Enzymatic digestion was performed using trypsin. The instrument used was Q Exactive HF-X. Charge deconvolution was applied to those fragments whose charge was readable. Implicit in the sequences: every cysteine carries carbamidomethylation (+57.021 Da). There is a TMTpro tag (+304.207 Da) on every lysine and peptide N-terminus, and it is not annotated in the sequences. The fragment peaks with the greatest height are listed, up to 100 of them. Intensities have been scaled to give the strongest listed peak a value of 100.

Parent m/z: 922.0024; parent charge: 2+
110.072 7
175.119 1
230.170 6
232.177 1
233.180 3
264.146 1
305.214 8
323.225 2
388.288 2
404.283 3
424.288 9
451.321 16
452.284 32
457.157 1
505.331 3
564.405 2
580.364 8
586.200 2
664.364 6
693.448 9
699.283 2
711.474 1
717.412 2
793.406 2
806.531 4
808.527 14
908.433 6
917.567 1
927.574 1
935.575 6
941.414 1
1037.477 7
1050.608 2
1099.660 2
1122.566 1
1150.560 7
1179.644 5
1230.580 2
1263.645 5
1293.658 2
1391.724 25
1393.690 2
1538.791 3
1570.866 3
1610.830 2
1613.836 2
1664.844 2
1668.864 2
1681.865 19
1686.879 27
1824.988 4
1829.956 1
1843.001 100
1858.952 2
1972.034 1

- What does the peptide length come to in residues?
  Residue count: 10.

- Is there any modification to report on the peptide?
  No modification to report.

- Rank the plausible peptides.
  FPDEDEILEK
Certainty: 99%
Competing matches: -

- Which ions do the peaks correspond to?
  1843.00	parent
452.28	b1
1391.72	y9
451.32	y1
424.29	a1
693.45	y3
580.36	y2
305.21	tag ion
1037.48	b6
1150.56	b7
935.58	y5
908.43	b5
664.36	b3
1263.65	b8
1179.64	y7
806.53	y4
1050.61	y6
586.20	int. PDEDE
793.41	b4
699.28	int. PDEDEI
1122.57	a7
457.16	int. PDED
917.57	y5-H2O

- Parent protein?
  Eukaryotic translation initiation factor 2 subunit 2 (EIF2S2, P20042), residues 133 to 142.

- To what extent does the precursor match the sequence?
  The calculated m/z comes out at 922.0027, for an error of -0.3 ppm.

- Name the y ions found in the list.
  y1, y2, y3, y4, y5, y6, y7 and y9.

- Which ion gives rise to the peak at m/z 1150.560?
  The peak at m/z 1150.560 is the ion b7, which here means the first 7 residues (FPDEDEI), charge 1+.